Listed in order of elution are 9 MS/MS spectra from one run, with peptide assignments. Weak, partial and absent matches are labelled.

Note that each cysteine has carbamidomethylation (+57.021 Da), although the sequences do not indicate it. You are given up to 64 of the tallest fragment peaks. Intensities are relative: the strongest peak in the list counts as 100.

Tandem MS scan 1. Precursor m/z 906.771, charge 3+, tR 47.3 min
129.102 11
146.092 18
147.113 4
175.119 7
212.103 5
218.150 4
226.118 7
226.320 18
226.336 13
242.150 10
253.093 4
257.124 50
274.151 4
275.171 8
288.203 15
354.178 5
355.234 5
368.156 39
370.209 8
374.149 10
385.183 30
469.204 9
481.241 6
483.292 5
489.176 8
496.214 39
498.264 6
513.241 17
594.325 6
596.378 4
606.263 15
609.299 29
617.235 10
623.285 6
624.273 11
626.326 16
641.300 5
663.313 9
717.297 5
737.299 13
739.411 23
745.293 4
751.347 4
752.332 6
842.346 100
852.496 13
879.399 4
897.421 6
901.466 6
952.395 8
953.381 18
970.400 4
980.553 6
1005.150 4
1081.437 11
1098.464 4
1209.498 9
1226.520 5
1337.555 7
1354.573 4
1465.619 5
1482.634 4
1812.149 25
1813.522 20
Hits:
- QQQQLLIQQQQQQQQPQQN[Deamidated]HMS [98%]
Matched peaks:
129.102 11 n/a
146.092 18 n/a
147.113 4 n/a
175.119 7 n/a
212.103 5 n/a
218.150 4 n/a
226.118 7 internal-QP
226.320 18 n/a
226.336 13 n/a
242.150 10 internal-QL
253.093 4 internal-N[Deamidated]H
257.124 50 b2
274.151 4 n/a
275.171 8 n/a
288.203 15 n/a
354.178 5 internal-QQP
355.234 5 internal-QLL
368.156 39 b3-NH3
370.209 8 internal-QQL
374.149 10 y3
385.183 30 b3
469.204 9 internal-PQQN[Deamidated]
481.241 6 n/a
483.292 5 internal-QQLL
489.176 8 y4
496.214 39 b4-NH3
498.264 6 internal-QQQL
513.241 17 b4
594.325 6 n/a
596.378 4 n/a
606.263 15 internal-PQQN[Deamidated]H
609.299 29 b5-NH3
617.235 10 y5
623.285 6 n/a
624.273 11 n/a
626.326 16 b5
641.300 5 n/a
663.313 9 n/a
717.297 5 n/a
737.299 13 internal-PQQN[Deamidated]HM
739.411 23 b6
745.293 4 y6
751.347 4 n/a
752.332 6 n/a
842.346 100 y7
852.496 13 b7
879.399 4 n/a
897.421 6 n/a
901.466 6 n/a
952.395 8 y8-H2O
953.381 18 y8-NH3
970.400 4 y8
980.553 6 b8
1005.150 4 n/a
1081.437 11 y9-NH3
1098.464 4 y9
1209.498 9 y10-NH3
1226.520 5 y10
1337.555 7 y11-NH3
1354.573 4 y11
1465.619 5 y12-NH3
1482.634 4 y12
1812.149 25 n/a
1813.522 20 n/a

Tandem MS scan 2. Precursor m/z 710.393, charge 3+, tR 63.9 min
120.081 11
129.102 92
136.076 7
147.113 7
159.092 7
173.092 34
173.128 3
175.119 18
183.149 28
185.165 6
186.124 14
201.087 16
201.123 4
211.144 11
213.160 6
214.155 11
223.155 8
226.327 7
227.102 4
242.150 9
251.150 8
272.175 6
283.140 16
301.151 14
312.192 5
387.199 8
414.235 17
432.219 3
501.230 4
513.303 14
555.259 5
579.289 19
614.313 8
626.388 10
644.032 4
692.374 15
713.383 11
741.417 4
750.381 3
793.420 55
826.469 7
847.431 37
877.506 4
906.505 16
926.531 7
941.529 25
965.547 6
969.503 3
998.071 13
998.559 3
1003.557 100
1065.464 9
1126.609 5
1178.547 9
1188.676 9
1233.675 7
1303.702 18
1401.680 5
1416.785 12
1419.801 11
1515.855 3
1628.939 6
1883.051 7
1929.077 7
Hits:
- AEN[Deamidated]GKLVNNGKPITIFQER [90%]
Matched peaks:
120.081 11 Imm-F
129.102 92 n/a
136.076 7 n/a
147.113 7 n/a
159.092 7 n/a
173.092 34 a2
173.128 3 n/a
175.119 18 y1
183.149 28 internal-PI-CO
185.165 6 internal-LV-CO
186.124 14 internal-GK
201.087 16 b2
201.123 4 n/a
211.144 11 internal-PI
213.160 6 internal-LV
214.155 11 n/a
223.155 8 n/a
226.327 7 n/a
227.102 4 n/a
242.150 9 n/a
251.150 8 n/a
272.175 6 n/a
283.140 16 n/a
301.151 14 internal-N[Deamidated]GK
312.192 5 internal-PIT
387.199 8 n/a
414.235 17 internal-N[Deamidated]GKL
432.219 3 y3
501.230 4 b5
513.303 14 n/a
555.259 5 n/a
579.289 19 y4
614.313 8 b6
626.388 10 n/a
644.032 4 n/a
692.374 15 y5
713.383 11 b7
741.417 4 n/a
750.381 3 n/a
793.420 55 y6
826.469 7 n/a
847.431 37 n/a
877.506 4 n/a
906.505 16 y7
926.531 7 n/a
941.529 25 n/a
965.547 6 n/a
969.503 3 b18-NH3²⁺
998.071 13 n/a
998.559 3 n/a
1003.557 100 y8
1065.464 9 n/a
1126.609 5 n/a
1178.547 9 n/a
1188.676 9 y10
1233.675 7 n/a
1303.702 18 n/a
1401.680 5 n/a
1416.785 12 n/a
1419.801 11 n/a
1515.855 3 n/a
1628.939 6 n/a
1883.051 7 n/a
1929.077 7 n/a

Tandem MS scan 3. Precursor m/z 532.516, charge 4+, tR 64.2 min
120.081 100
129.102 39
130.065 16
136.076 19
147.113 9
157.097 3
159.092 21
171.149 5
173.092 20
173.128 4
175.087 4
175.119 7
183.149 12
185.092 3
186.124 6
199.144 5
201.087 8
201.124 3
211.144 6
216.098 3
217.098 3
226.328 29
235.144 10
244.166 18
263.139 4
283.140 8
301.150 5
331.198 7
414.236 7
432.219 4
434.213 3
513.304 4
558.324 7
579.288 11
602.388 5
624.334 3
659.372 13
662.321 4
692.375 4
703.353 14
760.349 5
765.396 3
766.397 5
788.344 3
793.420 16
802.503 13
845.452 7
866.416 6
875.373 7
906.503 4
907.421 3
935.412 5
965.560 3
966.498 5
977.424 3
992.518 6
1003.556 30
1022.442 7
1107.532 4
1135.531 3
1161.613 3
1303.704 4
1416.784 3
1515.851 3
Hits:
- FN[Deamidated]GGGHINHSIFWTNLSPK [90%]
- FNGGGHIN[Deamidated]HSIFWTNLSPK [5%]
Matched peaks for the leading candidate:
120.081 100 Imm-F
129.102 39 y1-H2O
130.065 16 n/a
136.076 19 n/a
147.113 9 y1
157.097 3 y3-H2O²⁺
159.092 21 Imm-W
171.149 5 n/a
173.092 20 n/a
173.128 4 n/a
175.087 4 n/a
175.119 7 n/a
183.149 12 n/a
185.092 3 n/a
186.124 6 n/a
199.144 5 n/a
201.087 8 n/a
201.124 3 n/a
211.144 6 n/a
216.098 3 n/a
217.098 3 n/a
226.328 29 n/a
235.144 10 n/a
244.166 18 y2
263.139 4 n/a
283.140 8 n/a
301.150 5 n/a
331.198 7 y3
414.236 7 n/a
432.219 4 n/a
434.213 3 n/a
513.304 4 n/a
558.324 7 y5
579.288 11 n/a
602.388 5 n/a
624.334 3 n/a
659.372 13 y6
662.321 4 n/a
692.375 4 n/a
703.353 14 n/a
760.349 5 n/a
765.396 3 n/a
766.397 5 n/a
788.344 3 n/a
793.420 16 n/a
802.503 13 n/a
845.452 7 y7
866.416 6 n/a
875.373 7 n/a
906.503 4 n/a
907.421 3 a9
935.412 5 b9
965.560 3 n/a
966.498 5 n/a
977.424 3 n/a
992.518 6 y8
1003.556 30 n/a
1022.442 7 b10
1107.532 4 a11
1135.531 3 b11
1161.613 3 n/a
1303.704 4 n/a
1416.784 3 n/a
1515.851 3 n/a

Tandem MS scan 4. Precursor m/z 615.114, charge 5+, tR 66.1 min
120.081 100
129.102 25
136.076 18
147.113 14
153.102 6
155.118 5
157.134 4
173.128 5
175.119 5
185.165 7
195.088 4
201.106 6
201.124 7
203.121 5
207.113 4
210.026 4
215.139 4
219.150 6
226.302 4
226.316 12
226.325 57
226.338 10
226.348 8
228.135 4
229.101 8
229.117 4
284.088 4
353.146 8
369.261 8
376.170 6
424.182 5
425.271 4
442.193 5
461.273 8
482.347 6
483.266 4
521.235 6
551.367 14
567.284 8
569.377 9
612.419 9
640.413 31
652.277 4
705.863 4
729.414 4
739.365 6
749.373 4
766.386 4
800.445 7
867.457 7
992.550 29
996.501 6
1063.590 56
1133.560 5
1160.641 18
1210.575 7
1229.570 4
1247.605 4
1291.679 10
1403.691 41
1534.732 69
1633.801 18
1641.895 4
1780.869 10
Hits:
- RVIISAPS[Dehydrated]ADAPMFVMGVNHEKYDNSLK [70%]
- RVIISAPSAD[Dehydrated]APMFVMGVNHEKYDNSLK [20%]
Matched peaks for the leading candidate:
120.081 100 b2-NH3²⁺
129.102 25 y1-H2O
136.076 18 Imm-Y
147.113 14 y1
153.102 6 n/a
155.118 5 n/a
157.134 4 n/a
173.128 5 internal-IS-CO
175.119 5 n/a
185.165 7 n/a
195.088 4 n/a
201.106 6 internal-PM-CO
201.124 7 internal-IS
203.121 5 n/a
207.113 4 n/a
210.026 4 n/a
215.139 4 n/a
219.150 6 n/a
226.302 4 n/a
226.316 12 n/a
226.325 57 n/a
226.338 10 n/a
226.348 8 n/a
228.135 4 n/a
229.101 8 internal-PM
229.117 4 n/a
284.088 4 n/a
353.146 8 internal-PS[Dehydrated]AD
369.261 8 b3
376.170 6 internal-PMF
424.182 5 internal-PS[Dehydrated]ADA
425.271 4 n/a
442.193 5 n/a
461.273 8 y4
482.347 6 b4
483.266 4 n/a
521.235 6 internal-KYDN
551.367 14 b5-H2O
567.284 8 y9²⁺
569.377 9 b5
612.419 9 a6
640.413 31 b6
652.277 4 n/a
705.863 4 n/a
729.414 4 n/a
739.365 6 y6
749.373 4 n/a
766.386 4 n/a
800.445 7 n/a
867.457 7 y7
992.550 29 b10
996.501 6 y8
1063.590 56 b11
1133.560 5 y9
1160.641 18 b12
1210.575 7 n/a
1229.570 4 n/a
1247.605 4 y10
1291.679 10 b13
1403.691 41 y12
1534.732 69 y13
1633.801 18 y14
1641.895 4 n/a
1780.869 10 y15

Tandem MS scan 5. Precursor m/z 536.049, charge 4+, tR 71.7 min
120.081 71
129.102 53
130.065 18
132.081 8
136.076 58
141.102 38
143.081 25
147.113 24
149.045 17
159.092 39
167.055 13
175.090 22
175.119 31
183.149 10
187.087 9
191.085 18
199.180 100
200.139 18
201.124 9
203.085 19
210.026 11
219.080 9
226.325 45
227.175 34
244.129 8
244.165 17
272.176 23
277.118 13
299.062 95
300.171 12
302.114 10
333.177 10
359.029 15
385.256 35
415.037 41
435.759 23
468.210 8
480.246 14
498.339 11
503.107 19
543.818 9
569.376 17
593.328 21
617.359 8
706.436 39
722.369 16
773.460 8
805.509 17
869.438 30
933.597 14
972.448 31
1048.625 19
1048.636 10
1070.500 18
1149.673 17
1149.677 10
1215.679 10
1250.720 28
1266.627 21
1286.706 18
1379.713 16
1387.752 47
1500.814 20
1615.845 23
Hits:
- LIIWDSYTTN[Deamidated]KVHAIPLR [99%]
Matched peaks:
120.081 71 n/a
129.102 53 n/a
130.065 18 n/a
132.081 8 n/a
136.076 58 Imm-Y
141.102 38 n/a
143.081 25 n/a
147.113 24 n/a
149.045 17 n/a
159.092 39 Imm-W
167.055 13 n/a
175.090 22 n/a
175.119 31 y1
183.149 10 n/a
187.087 9 n/a
191.085 18 n/a
199.180 100 a2
200.139 18 n/a
201.124 9 n/a
203.085 19 n/a
210.026 11 n/a
219.080 9 n/a
226.325 45 n/a
227.175 34 b2
244.129 8 n/a
244.165 17 n/a
272.176 23 n/a
277.118 13 n/a
299.062 95 n/a
300.171 12 n/a
302.114 10 n/a
333.177 10 n/a
359.029 15 n/a
385.256 35 y3
415.037 41 n/a
435.759 23 n/a
468.210 8 n/a
480.246 14 n/a
498.339 11 y4
503.107 19 n/a
543.818 9 n/a
569.376 17 y5
593.328 21 n/a
617.359 8 n/a
706.436 39 y6
722.369 16 n/a
773.460 8 n/a
805.509 17 y7
869.438 30 n/a
933.597 14 y8
972.448 31 n/a
1048.625 19 y9
1048.636 10 n/a
1070.500 18 n/a
1149.673 17 y10
1149.677 10 n/a
1215.679 10 n/a
1250.720 28 y11
1266.627 21 n/a
1286.706 18 n/a
1379.713 16 n/a
1387.752 47 n/a
1500.814 20 y13
1615.845 23 y14

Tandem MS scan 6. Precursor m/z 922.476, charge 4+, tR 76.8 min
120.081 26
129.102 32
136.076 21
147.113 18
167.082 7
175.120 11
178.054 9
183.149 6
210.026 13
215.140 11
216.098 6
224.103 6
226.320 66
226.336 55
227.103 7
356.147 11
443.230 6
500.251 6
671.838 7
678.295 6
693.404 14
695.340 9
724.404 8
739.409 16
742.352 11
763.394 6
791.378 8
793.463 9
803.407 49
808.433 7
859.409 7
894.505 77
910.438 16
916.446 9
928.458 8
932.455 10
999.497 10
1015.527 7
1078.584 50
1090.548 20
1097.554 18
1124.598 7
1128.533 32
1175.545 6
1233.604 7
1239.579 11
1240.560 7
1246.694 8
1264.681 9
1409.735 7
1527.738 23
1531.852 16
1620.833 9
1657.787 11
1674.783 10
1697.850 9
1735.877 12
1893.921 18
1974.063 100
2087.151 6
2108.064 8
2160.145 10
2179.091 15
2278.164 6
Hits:
- QSKPVTTPEEIAQVATISAN[Deamidated]GDKDIGNIISDAM[Oxidation]KK [80%]
Matched peaks:
120.081 26 n/a
129.102 32 y1-H2O
136.076 21 n/a
147.113 18 y1
167.082 7 n/a
175.120 11 n/a
178.054 9 n/a
183.149 6 n/a
210.026 13 n/a
215.140 11 n/a
216.098 6 b2
224.103 6 n/a
226.320 66 n/a
226.336 55 n/a
227.103 7 n/a
356.147 11 n/a
443.230 6 n/a
500.251 6 n/a
671.838 7 n/a
678.295 6 n/a
693.404 14 n/a
695.340 9 y6
724.404 8 b7-H2O
739.409 16 n/a
742.352 11 n/a
763.394 6 n/a
791.378 8 n/a
793.463 9 n/a
803.407 49 n/a
808.433 7 y7
859.409 7 n/a
894.505 77 n/a
910.438 16 n/a
916.446 9 n/a
928.458 8 n/a
932.455 10 n/a
999.497 10 n/a
1015.527 7 n/a
1078.584 50 n/a
1090.548 20 n/a
1097.554 18 b10
1124.598 7 n/a
1128.533 32 n/a
1175.545 6 n/a
1233.604 7 n/a
1239.579 11 n/a
1240.560 7 n/a
1246.694 8 n/a
1264.681 9 n/a
1409.735 7 b13
1527.738 23 n/a
1531.852 16 n/a
1620.833 9 y15
1657.787 11 n/a
1674.783 10 n/a
1697.850 9 b33-H2O²⁺
1735.877 12 y16
1893.921 18 y18
1974.063 100 n/a
2087.151 6 n/a
2108.064 8 y20
2160.145 10 n/a
2179.091 15 y21
2278.164 6 y22

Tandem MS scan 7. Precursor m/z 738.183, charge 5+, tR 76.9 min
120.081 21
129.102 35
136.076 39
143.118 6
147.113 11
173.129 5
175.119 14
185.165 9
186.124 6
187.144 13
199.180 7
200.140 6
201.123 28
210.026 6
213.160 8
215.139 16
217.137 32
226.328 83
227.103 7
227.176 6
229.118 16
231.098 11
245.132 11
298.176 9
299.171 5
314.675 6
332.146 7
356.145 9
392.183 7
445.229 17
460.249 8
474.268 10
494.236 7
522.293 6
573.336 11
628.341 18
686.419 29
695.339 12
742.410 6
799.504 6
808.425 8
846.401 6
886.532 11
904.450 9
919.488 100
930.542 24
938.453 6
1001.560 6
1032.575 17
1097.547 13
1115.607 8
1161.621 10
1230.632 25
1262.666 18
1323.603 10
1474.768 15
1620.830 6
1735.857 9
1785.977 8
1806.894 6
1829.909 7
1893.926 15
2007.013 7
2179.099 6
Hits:
- QSKPVTTPEEIAQVATISAN[Deamidated]GDKDIGNIISDAM[Oxidation]KK [85%]
Matched peaks:
120.081 21 n/a
129.102 35 y1-H2O
136.076 39 n/a
143.118 6 n/a
147.113 11 y1
173.129 5 n/a
175.119 14 n/a
185.165 9 n/a
186.124 6 n/a
187.144 13 n/a
199.180 7 n/a
200.140 6 n/a
201.123 28 n/a
210.026 6 n/a
213.160 8 n/a
215.139 16 n/a
217.137 32 n/a
226.328 83 n/a
227.103 7 n/a
227.176 6 n/a
229.118 16 n/a
231.098 11 n/a
245.132 11 n/a
298.176 9 n/a
299.171 5 n/a
314.675 6 n/a
332.146 7 n/a
356.145 9 n/a
392.183 7 n/a
445.229 17 n/a
460.249 8 n/a
474.268 10 n/a
494.236 7 n/a
522.293 6 n/a
573.336 11 n/a
628.341 18 n/a
686.419 29 n/a
695.339 12 y6
742.410 6 b7
799.504 6 n/a
808.425 8 y7
846.401 6 n/a
886.532 11 n/a
904.450 9 n/a
919.488 100 n/a
930.542 24 n/a
938.453 6 y18-H2O²⁺
1001.560 6 n/a
1032.575 17 n/a
1097.547 13 b10
1115.607 8 n/a
1161.621 10 n/a
1230.632 25 n/a
1262.666 18 n/a
1323.603 10 n/a
1474.768 15 n/a
1620.830 6 y15
1735.857 9 y16
1785.977 8 n/a
1806.894 6 y17
1829.909 7 n/a
1893.926 15 y18
2007.013 7 y19
2179.099 6 y21

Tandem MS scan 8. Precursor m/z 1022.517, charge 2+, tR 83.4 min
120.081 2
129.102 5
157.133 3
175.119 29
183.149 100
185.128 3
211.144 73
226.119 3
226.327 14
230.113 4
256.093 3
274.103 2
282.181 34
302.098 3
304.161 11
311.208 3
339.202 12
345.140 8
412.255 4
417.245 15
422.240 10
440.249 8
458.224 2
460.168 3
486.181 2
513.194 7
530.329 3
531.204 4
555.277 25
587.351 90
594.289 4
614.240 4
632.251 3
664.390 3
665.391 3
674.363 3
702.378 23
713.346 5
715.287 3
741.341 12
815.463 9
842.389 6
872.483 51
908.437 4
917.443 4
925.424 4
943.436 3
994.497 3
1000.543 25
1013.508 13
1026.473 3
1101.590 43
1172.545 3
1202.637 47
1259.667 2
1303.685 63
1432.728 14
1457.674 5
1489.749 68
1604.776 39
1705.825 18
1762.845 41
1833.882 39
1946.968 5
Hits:
- PLAGTDGETTTQGLDGLLER [99%]
Matched peaks:
120.081 2 n/a
129.102 5 n/a
157.133 3 internal-LA-CO
175.119 29 y1
183.149 100 a2
185.128 3 internal-LA
211.144 73 b2
226.119 3 n/a
226.327 14 n/a
230.113 4 internal-TQ
256.093 3 internal-GTD-H2O
274.103 2 internal-GTD
282.181 34 b3
302.098 3 internal-DGE
304.161 11 y2
311.208 3 a4
339.202 12 b4
345.140 8 internal-AGTD
412.255 4 a5
417.245 15 y3
422.240 10 b5-H2O
440.249 8 b5
458.224 2 n/a
460.168 3 n/a
486.181 2 n/a
513.194 7 n/a
530.329 3 y4
531.204 4 n/a
555.277 25 b6
587.351 90 y5
594.289 4 b7-H2O
614.240 4 n/a
632.251 3 n/a
664.390 3 n/a
665.391 3 n/a
674.363 3 n/a
702.378 23 y6
713.346 5 a8
715.287 3 n/a
741.341 12 b8
815.463 9 y7
842.389 6 b9
872.483 51 y8
908.437 4 y18-H2O²⁺
917.443 4 y18²⁺
925.424 4 b10-H2O
943.436 3 b10
994.497 3 n/a
1000.543 25 y9
1013.508 13 parent-H2O²⁺
1026.473 3 b11-H2O
1101.590 43 y10
1172.545 3 b12
1202.637 47 y11
1259.667 2 n/a
1303.685 63 y12
1432.728 14 y13
1457.674 5 b15
1489.749 68 y14
1604.776 39 y15
1705.825 18 y16
1762.845 41 y17
1833.882 39 y18
1946.968 5 y19

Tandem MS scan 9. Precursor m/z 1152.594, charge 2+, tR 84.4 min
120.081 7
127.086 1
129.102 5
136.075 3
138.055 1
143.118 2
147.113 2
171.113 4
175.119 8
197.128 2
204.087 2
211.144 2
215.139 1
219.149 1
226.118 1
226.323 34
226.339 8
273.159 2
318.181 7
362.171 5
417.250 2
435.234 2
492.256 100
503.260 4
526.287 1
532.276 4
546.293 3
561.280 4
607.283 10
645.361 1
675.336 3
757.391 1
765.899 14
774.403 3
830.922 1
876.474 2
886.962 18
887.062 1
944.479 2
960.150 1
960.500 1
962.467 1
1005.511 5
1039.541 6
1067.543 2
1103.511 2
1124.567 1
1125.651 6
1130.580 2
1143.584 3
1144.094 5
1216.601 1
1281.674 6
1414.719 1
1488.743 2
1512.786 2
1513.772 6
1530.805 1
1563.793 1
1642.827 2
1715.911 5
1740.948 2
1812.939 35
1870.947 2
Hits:
- AVFVDLEPTVIDEIRN[Deamidated]GPYR [99%]
Matched peaks:
120.081 7 Imm-F
127.086 1 n/a
129.102 5 n/a
136.075 3 Imm-Y
138.055 1 n/a
143.118 2 a2
147.113 2 n/a
171.113 4 b2
175.119 8 y1
197.128 2 n/a
204.087 2 n/a
211.144 2 n/a
215.139 1 n/a
219.149 1 n/a
226.118 1 n/a
226.323 34 n/a
226.339 8 n/a
273.159 2 n/a
318.181 7 b3
362.171 5 internal-FVD
417.250 2 b4
435.234 2 y3
492.256 100 y4
503.260 4 n/a
526.287 1 internal-PTVID
532.276 4 b5
546.293 3 n/a
561.280 4 n/a
607.283 10 y5
645.361 1 b6
675.336 3 n/a
757.391 1 y13-NH3²⁺
765.899 14 y13²⁺
774.403 3 b7
830.922 1 n/a
876.474 2 y7
886.962 18 y15²⁺
887.062 1 n/a
944.479 2 y16²⁺
960.150 1 n/a
960.500 1 n/a
962.467 1 n/a
1005.511 5 y8
1039.541 6 n/a
1067.543 2 y18²⁺
1103.511 2 y9-NH3
1124.567 1 n/a
1125.651 6 n/a
1130.580 2 n/a
1143.584 3 parent-H2O²⁺
1144.094 5 parent-H2O²⁺ M+1
1216.601 1 y10-NH3
1281.674 6 b12-H2O
1414.719 1 n/a
1488.743 2 n/a
1512.786 2 y13-H2O
1513.772 6 y13-NH3
1530.805 1 n/a
1563.793 1 n/a
1642.827 2 n/a
1715.911 5 n/a
1740.948 2 n/a
1812.939 35 b16
1870.947 2 n/a

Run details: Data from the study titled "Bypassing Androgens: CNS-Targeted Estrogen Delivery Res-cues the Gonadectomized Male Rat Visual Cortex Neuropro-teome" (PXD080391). Species of origin: Rattus norvegicus. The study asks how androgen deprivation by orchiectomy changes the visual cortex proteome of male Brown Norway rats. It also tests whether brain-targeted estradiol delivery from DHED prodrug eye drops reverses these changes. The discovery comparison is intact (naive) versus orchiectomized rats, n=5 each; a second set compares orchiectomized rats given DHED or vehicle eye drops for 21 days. Conditions of this sample: strain: Brown Norway; material: visual cortex; treatment: orchiectomy. Proteins were proteolysed with trypsin. Instrument: Orbitrap Exploris 480.